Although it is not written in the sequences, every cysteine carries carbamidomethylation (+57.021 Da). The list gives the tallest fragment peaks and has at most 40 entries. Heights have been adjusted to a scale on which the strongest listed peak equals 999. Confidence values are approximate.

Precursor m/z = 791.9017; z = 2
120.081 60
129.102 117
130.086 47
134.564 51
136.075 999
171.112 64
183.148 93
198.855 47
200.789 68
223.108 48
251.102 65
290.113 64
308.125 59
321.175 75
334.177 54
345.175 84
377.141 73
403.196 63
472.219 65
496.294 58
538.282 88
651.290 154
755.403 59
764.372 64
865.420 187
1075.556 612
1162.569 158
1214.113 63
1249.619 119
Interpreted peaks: 129.102 is y1-H2O; 130.086 is y1-NH3; 136.075 is imm Y; 171.112 is b2; 223.108 is YS-CO internal; 251.102 is YS internal; 321.175 is y3; 334.177 is b3; 403.196 is b4-H2O; 538.282 is y10^2+; 651.290 is y6; 764.372 is y7; 865.420 is y8; 1075.556 is y10; 1249.619 is y12
Likeliest peptide: IGYSSPLTLSDQSSK
Est. probability: 0.99
Other candidates: none close
Modifications: none; Calculated monoisotopic mass: 1581.7886 Da; Mass error: +0.1 ppm; Cleavages seen: 7 of 14; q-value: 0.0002; Source protein: Long-chain-fatty-acid--CoA ligase 4 (ACSL4, O60488); Neutral mass: 1581.789 Da; Stretches of unproven order: I1-G2, P6-L7, S10-Q12, S13-K15

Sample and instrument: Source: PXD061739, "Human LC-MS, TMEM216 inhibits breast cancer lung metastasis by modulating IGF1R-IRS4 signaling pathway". Organism(s): Homo sapiens. Experimental condition: strain: 293FT; material: cells; genotype: Flag-TMEM216 expression; treatment: Flag pull-down, bait TMEM216; extract: anti-Flag affinity eluate, SDS-PAGE gel band. Protease for the digest: trypsin. Note that the data were acquired on Q Exactive with HCD fragmentation.